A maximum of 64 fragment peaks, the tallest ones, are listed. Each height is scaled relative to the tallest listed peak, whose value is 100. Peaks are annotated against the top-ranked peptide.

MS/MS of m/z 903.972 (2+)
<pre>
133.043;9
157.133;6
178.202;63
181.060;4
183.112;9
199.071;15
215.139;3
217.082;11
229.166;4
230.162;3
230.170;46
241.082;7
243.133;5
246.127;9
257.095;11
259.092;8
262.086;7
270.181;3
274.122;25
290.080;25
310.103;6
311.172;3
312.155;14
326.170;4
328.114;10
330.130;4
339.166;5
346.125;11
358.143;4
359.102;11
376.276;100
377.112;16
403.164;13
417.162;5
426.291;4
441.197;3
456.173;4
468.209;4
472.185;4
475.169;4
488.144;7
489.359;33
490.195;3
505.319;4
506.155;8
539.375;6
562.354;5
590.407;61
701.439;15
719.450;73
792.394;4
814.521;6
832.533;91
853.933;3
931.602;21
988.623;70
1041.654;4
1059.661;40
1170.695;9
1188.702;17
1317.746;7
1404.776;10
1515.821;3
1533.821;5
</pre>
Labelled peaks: 133.043 -> immonium C(cam) | 199.071 -> internal-ES-H2O | 215.139 -> internal-TI | 217.082 -> internal-ES | 230.170 -> cleaved tag | 241.082 -> internal-EE-H2O | 243.133 -> internal-IE | 246.127 -> a2 | 259.092 -> internal-EE | 262.086 -> internal-C[Carbamidomethyl]E-CO | 270.181 -> internal-GVI | 274.122 -> b2 | 290.080 -> internal-C[Carbamidomethyl]E | 328.114 -> internal-ESE-H2O | 330.130 -> internal-EEA | 346.125 -> internal-ESE | 359.102 -> internal-C[Carbamidomethyl]ES-H2O | 376.276 -> y1 | 377.112 -> internal-C[Carbamidomethyl]ES | 403.164 -> b3 | 417.162 -> internal-SEEA | 472.185 -> b4-H2O | 475.169 -> internal-ESEE | 489.359 -> y2 | 490.195 -> b4 | 506.155 -> internal-C[Carbamidomethyl]ESE | 590.407 -> y3 | 701.439 -> y4-H2O | 719.450 -> y4 | 814.521 -> y5-H2O | 832.533 -> y5 | 931.602 -> y6 | 988.623 -> y7 | 1041.654 -> y8-H2O | 1059.661 -> y8 | 1170.695 -> y9-H2O | 1188.702 -> y9 | 1317.746 -> y10 | 1404.776 -> y11 | 1515.821 -> y12-H2O | 1533.821 -> y12
Shortlist:
#1 LC[Carbamidomethyl]ESEEAGVIETIK[TMT6plex] (99%)
PTMs: carbamidomethylation on C2 and a TMT 6/10/11-plex tag on K14; Elemental formula: C74[13C]4H132N17[15N]O28S; Calculated monoisotopic mass: 1805.9284 Da; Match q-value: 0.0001; Protein match: Tetratricopeptide repeat protein 39C (Ttc39c, Q8VE09); Location: 93-106; Species: Mus musculus; Observed mass: 1805.929 Da

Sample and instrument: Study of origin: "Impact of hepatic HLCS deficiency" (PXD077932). The sample originates from Mus musculus. Conditions of this sample: run type: fraction series; material: liver; genotype: Hlcs floxed; time: 24 h fasted; tmt mix: eGFP-injected control and iCre-injected Hlcs liver knockout; fraction: 9. Proteins were subjected to digestion with trypsin. Spectra from Orbitrap Fusion Lumos, fragmentation method HCD.